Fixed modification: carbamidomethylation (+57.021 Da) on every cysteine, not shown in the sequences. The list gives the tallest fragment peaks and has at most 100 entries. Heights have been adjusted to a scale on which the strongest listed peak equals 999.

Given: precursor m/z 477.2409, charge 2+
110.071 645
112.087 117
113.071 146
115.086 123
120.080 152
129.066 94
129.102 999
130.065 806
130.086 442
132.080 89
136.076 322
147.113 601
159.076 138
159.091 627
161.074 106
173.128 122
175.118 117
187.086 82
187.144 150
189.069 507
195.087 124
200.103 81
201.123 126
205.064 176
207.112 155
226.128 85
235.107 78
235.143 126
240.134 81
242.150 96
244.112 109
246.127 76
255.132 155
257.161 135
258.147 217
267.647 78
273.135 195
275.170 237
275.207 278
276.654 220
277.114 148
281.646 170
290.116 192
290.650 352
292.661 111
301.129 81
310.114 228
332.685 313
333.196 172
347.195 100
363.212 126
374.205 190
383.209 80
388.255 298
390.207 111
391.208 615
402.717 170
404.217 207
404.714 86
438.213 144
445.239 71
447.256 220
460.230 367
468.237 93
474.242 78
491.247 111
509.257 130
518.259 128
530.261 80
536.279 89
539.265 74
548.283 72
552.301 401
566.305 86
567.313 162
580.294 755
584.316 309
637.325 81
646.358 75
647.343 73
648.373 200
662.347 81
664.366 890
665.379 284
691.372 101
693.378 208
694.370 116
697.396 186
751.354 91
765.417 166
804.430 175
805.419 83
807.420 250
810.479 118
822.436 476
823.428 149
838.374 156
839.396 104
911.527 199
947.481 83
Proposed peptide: MGTP[Oxidation]YLQK [toss-up]
Observed mass: 952.467 Da
What each peak is: 147.113 (y1) | 275.170 (y2) | 388.255 (y3) | 664.366 (y5) | 332.685 (y5++) | 765.417 (y6) | 383.209 (y6++) | 822.436 (y7) | 189.069 (b2) | 290.116 (b3) | 129.102 (y1-H2O) | 130.086 (y1-NH3) | 257.161 (y2-H2O) | 258.147 (y2-NH3) | 267.647 (y4-NH3++) | 647.343 (y5-NH3) | 374.205 (y6-H2O++) | 804.430 (y7-H2O) | 805.419 (y7-NH3) | 402.717 (y7-H2O++) | 161.074 (a2) | 468.237 (prec-H2O++) | 491.247 (int(TP[Oxidation]YL)) | 518.259 (int(P[Oxidation]YLQ)) | 136.076 (imm Y)

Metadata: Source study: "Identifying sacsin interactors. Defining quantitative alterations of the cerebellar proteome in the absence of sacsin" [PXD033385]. The study covers Homo sapiens and Mus musculus. Sample conditions: strain: C57BL/6; material: cerebellum; genotype: wild type; extract: whole tissue lysate (8 M urea); method: Orbitrap Exploris 480. The proteins underwent trypsin digestion. Fragmentation: HCD.